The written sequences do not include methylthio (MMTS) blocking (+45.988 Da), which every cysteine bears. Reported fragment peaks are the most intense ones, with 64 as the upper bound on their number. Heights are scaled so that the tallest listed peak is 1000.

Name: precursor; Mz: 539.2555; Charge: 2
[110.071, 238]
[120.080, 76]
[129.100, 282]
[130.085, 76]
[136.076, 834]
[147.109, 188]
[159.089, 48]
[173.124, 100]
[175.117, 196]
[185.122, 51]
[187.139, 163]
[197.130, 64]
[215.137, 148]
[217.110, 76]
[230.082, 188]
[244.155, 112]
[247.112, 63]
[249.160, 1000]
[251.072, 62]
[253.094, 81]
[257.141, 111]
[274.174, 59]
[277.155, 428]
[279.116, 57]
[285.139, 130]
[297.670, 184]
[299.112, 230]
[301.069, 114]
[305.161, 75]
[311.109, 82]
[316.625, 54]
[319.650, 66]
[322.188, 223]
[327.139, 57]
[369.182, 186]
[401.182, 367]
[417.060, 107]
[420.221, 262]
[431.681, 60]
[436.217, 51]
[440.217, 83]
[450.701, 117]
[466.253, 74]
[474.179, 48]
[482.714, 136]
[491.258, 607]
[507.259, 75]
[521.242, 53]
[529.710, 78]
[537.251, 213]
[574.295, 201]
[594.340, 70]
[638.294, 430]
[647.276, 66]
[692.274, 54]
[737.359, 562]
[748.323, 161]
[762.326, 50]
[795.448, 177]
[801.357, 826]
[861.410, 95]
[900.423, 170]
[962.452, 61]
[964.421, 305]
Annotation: y1 +R = 175.12; y4 +GTS = 420.22; y5 +A = 491.26; y6 +M[Oxidation] = 638.29; y6²⁺ = 319.65; y7 +Y = 801.36; y7²⁺ = 401.18; y8 +Y = 964.42; y8²⁺ = 482.71; b2 +IY = 277.16; b3 +Y = 440.22; y6-CH4SO = 574.30; y7-CH4SO = 737.36; y7-CH4SO²⁺ = 369.18; y8-CH4SO = 900.42; a2 = 249.16; precursor-CH4SO²⁺ = 507.26; internal YM[Oxidation] = 311.11; imm(Y) = 136.08
Interpretation: IYYM[Oxidation]AGTSR (0.99)
Elemental formula: C47H72N12O15S
Calculated mass: 1076.4961 Da
Measured neutral mass: 1076.496 Da
Stretches of unproven order: G6-S8

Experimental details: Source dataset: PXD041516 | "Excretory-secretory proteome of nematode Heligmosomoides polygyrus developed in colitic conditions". Biological source: Heligmosomoides polygyrus bakeri. Sample conditions: material: excretory-secretory products; time: L4 stage (6 days post infection). The digesting enzyme was trypsin. The instrument used was LTQ Orbitrap Elite.